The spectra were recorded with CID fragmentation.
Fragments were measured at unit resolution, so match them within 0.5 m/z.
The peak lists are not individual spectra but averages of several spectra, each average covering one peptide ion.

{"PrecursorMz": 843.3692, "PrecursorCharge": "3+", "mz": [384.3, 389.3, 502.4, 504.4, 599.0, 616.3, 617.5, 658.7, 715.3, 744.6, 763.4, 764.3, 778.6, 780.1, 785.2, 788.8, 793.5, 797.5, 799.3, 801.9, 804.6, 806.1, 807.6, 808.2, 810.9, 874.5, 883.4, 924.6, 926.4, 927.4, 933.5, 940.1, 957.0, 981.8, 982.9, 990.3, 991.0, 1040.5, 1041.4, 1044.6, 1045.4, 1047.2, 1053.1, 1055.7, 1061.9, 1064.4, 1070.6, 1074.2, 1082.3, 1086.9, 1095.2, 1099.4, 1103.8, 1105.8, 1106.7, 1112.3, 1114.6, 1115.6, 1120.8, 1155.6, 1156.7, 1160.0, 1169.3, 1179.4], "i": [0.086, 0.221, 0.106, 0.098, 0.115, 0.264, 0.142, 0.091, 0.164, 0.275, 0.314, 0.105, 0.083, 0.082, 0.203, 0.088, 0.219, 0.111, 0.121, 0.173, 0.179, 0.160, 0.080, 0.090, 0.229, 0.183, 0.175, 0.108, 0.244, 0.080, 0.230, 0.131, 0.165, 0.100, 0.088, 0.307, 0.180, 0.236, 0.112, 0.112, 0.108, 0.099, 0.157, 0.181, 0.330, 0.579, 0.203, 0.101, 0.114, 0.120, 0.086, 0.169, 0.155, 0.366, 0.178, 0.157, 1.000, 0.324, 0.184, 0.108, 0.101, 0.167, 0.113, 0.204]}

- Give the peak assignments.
  y3 (389.3); y4 (502.4); y5 (616.3); y6 (763.4); y7 (926.4); y8 (1040.5); y9 (1155.6); y11^2 (715.3); y12^2 (780.1); y15^2 (933.5); y16^2 (990.3); y17^2 (1064.4); y18^2 (1114.6); y19^2 (1179.4); b10 (1099.4); b14^2 (801.9); b15^2 (883.4); b16^2 (957.0); b18^2 (1070.6); b18-18^2 or b18-17^2 (1061.9); y6 iso1 (764.3); y7 iso1 (927.4); y8 iso1 (1041.4)

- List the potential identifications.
  NGETFNGHLENC(+57.02)DNYM(+15.99)NLTLR (0.99)

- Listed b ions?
  b10, b14, b15, b16 and b18.

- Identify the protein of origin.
  LSM complex subunit lsm4 (lsm4, O14352), residues 21 to 41.

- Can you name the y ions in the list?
  y3, y4, y5, y6, y7, y8, y9, y11, y12, y15, y16, y17, y18 and y19.

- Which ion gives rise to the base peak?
  Peak m/z 1114.6 -> y18^2: the last 18 residues (TFNGHLENCDNYMNLTLR), charge 2+.